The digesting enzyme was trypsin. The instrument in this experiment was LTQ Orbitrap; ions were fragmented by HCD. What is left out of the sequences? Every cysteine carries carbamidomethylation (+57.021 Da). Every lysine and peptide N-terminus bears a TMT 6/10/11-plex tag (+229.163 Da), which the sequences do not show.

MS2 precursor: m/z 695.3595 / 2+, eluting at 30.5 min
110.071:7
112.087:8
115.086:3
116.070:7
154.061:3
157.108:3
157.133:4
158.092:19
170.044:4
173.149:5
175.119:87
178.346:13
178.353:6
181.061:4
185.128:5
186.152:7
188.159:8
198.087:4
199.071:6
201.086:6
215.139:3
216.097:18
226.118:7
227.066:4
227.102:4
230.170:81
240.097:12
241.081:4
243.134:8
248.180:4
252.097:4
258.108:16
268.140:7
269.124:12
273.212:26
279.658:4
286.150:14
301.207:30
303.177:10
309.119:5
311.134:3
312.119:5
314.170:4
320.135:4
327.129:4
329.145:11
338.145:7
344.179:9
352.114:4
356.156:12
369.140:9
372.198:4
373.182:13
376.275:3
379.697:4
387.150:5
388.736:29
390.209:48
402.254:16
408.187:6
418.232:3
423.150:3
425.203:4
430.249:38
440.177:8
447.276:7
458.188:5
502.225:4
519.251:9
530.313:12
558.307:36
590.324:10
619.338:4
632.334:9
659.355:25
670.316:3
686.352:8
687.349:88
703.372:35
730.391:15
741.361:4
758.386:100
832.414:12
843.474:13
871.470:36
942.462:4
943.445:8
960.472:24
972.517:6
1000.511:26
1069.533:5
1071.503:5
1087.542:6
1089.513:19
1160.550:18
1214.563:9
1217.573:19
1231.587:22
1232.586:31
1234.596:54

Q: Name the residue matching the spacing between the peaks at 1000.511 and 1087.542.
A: gap=87.031; residue=serine (S); residue mass=87.032

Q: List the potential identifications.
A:
1. AEQEALESQR	0.99

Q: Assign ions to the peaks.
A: immonium R-NH3 at 112.087; y1-H2O at 157.108; int. AL-CO at 157.133; y1-NH3 at 158.092; y1 at 175.119; int. AL at 185.128; int. SQ-H2O at 198.087; int. EA at 201.086; int. LE-CO at 215.139; int. SQ at 216.097; tag ion at 230.170; int. EQ-H2O at 240.097; int. LE at 243.134; int. EQ at 258.108; a1 at 273.212; y2-NH3 at 286.150; b1 at 301.207; y2 at 303.177; int. QEA-H2O at 311.134; int. EAL at 314.170; int. QEA at 329.145; int. EQE-H2O at 369.140; y3-H2O at 372.198; y3-NH3 at 373.182; int. EQE at 387.150; y3 at 390.209; a2 at 402.254; b2 at 430.249; int. EQEA at 458.188; y4-NH3 at 502.225; y4 at 519.251; a3 at 530.313; b3 at 558.307; y5 at 632.334; a4 at 659.355; prec-H2O++ at 686.352; b4 at 687.349; y6 at 703.372; a5 at 730.391; b5-NH3 at 741.361; b5 at 758.386; y7 at 832.414; a6 at 843.474; b6 at 871.470; y8-H2O at 942.462; y8-NH3 at 943.445; y8 at 960.472; a7 at 972.517; b7 at 1000.511; b8-H2O at 1069.533; y9-H2O at 1071.503; b8 at 1087.542; y9 at 1089.513

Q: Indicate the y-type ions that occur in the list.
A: y1, y2, y3, y4, y5, y6, y7, y8 and y9.